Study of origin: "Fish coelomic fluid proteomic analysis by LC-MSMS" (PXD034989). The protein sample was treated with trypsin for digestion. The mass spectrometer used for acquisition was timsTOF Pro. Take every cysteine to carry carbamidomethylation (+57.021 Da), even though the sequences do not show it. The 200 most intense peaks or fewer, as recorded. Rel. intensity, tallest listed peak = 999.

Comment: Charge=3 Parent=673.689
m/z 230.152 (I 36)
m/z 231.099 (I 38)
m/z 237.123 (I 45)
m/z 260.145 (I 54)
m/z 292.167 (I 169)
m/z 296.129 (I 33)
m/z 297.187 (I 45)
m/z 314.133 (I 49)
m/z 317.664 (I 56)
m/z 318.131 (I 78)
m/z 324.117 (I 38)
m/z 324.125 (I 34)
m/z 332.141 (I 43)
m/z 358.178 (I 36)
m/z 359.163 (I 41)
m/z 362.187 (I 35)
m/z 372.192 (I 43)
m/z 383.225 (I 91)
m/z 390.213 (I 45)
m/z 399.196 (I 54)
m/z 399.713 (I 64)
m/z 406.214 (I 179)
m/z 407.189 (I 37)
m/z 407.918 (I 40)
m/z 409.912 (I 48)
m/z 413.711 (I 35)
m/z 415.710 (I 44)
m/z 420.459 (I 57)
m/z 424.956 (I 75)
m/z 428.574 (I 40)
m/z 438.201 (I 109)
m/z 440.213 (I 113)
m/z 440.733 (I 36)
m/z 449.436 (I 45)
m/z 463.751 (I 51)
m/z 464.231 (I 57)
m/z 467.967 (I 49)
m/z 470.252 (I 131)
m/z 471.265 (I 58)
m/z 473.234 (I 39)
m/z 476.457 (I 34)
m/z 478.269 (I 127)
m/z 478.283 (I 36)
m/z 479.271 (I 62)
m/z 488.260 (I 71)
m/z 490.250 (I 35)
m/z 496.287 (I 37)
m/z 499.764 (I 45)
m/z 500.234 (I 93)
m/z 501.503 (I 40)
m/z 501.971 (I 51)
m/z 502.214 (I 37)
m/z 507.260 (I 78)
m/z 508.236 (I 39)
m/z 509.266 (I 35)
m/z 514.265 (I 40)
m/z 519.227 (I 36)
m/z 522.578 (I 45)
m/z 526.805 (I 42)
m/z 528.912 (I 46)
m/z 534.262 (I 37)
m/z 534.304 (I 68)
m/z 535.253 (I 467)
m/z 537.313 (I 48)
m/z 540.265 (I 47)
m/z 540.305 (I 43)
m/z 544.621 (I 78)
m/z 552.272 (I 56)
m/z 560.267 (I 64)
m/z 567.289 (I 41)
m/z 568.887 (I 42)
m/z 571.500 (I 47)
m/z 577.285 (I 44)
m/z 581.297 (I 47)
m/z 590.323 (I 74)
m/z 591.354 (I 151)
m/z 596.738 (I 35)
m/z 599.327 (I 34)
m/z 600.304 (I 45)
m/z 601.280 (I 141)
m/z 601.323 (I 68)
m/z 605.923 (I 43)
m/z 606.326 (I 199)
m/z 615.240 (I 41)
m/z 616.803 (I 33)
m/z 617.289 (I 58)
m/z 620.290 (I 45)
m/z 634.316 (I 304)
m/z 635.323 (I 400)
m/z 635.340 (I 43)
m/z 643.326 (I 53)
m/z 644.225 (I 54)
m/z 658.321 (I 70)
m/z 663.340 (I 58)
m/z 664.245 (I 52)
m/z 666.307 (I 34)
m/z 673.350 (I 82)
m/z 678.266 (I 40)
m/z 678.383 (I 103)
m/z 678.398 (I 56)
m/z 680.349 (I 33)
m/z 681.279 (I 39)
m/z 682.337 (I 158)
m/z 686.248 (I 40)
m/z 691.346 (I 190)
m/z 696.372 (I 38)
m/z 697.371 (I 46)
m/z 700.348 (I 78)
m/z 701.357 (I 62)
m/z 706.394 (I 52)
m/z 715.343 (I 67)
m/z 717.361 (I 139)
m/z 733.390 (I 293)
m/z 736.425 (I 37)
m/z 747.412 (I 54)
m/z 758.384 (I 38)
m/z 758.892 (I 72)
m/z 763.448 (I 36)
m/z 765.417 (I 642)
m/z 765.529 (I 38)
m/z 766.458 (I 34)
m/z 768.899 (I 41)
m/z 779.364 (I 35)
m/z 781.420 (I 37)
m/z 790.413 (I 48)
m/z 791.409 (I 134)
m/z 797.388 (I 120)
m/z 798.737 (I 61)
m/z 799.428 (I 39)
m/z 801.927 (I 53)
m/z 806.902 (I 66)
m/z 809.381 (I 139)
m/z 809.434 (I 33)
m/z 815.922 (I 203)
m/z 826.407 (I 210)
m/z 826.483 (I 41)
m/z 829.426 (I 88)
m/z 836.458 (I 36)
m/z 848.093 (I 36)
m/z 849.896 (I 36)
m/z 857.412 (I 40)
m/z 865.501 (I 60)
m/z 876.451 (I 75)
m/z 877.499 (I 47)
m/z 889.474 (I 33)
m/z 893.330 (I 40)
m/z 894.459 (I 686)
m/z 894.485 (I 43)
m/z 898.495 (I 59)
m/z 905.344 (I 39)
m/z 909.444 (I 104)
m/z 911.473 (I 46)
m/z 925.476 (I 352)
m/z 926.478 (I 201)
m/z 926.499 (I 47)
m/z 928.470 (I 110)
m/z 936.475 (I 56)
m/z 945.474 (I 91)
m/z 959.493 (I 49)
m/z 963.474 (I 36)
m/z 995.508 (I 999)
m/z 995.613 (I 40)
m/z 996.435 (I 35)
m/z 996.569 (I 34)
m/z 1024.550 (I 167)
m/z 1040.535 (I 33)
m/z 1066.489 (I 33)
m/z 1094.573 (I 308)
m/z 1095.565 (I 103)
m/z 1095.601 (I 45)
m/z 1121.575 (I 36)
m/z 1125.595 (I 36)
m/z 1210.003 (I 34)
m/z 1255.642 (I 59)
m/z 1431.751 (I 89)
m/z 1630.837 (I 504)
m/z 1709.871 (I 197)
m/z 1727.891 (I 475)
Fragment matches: 478.269 y(4), 591.354 y(5) +L, 678.383 y(6) +S, 765.417 y(7) +S, 894.459 y(8) +E, 995.508 y(9) +T, 1094.573 y(10) +V, 1630.837 y(15), 815.922 y(15)++, 1727.891 y(16) +P, 292.167 b(2) +YK, 697.371 b(6), 826.407 b(7) +E, 413.711 b(7)++, 925.476 b(8) +V, 1024.550 b(9) +V, 1125.595 b(10) +T, 260.145 y(2)-H2O, 747.412 y(7)-H2O, 876.451 y(8)-H2O, 758.384 y(14)-H2O++, 1709.871 y(16)-H2O, 372.192 b(3)-NH3, 809.381 b(7)-NH3, 928.470 b(17)-NH3++, 231.099 int. TE, 318.131 int. TES, 438.201 int. PPNE, 440.213 int. PNEV, 535.253 int. PPPNE, 634.316 int. PPPNEV, 479.271 y(4) isotope, 926.478 b(8) isotope
Matches:
1) YKPPPNEVVTESSLTVMK | 0.99
Modified residues: none
Formula: C90H147N21O29S
Calculated monoisotopic mass: 2018.0394 Da
Share of listed intensity explained: 46%
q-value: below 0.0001
Residues the ladder does not order: Y1-K2, P4-N6, T15-K18